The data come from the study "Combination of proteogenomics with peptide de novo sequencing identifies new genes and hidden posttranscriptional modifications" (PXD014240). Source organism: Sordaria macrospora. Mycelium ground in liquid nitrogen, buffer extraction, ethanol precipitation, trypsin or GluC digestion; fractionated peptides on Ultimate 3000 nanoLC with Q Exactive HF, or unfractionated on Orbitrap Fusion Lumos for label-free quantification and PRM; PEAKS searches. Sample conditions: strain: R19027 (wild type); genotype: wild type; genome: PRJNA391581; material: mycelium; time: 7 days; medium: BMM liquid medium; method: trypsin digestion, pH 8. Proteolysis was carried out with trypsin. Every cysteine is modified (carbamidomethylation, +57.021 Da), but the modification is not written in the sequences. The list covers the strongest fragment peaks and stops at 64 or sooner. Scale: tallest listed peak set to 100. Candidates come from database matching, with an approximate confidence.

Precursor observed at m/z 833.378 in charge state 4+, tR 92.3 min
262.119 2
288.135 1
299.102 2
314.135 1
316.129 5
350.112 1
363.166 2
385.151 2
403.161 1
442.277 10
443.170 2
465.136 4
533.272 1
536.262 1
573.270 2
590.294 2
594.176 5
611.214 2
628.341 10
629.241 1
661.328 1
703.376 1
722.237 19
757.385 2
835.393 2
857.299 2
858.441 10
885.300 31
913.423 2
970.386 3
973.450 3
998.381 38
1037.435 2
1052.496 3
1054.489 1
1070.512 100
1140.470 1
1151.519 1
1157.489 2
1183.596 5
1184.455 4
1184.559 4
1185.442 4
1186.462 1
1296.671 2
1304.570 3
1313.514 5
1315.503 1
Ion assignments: 442.277 = y4; 628.341 = y6 +GE; 757.385 = y7 +E; 858.441 = y8 +T; 973.450 = y9 +D; 1070.512 = y10 +P; 1183.596 = y11 +I; 1296.671 = y12 +I; 350.112 = b3 +HN[-17.0265]D; 465.136 = b4 +D; 594.176 = b5 +E; 722.237 = b6 +Q; 885.300 = b7 +Y; 998.381 = b8 +I; 1184.455 = b9 +W; 1313.514 = b10 +E; 1052.496 = y10-H2O; 970.386 = a8; 262.119 = internal FN; 288.135 = internal WE-CO; 314.135 = internal PDT; 316.129 = internal WE; 363.166 = internal TFN; 385.151 = internal WES-H2O; 403.161 = internal WES; 629.241 = internal PDTEGE
Best candidate: HN[-17.0265]DDEQYIWESSAGGTFNIIPDTEGEPLGR
Certainty: leaning, 70%
Next best: anything else (doubtful, 30%)
Neutral mass: 3329.483 Da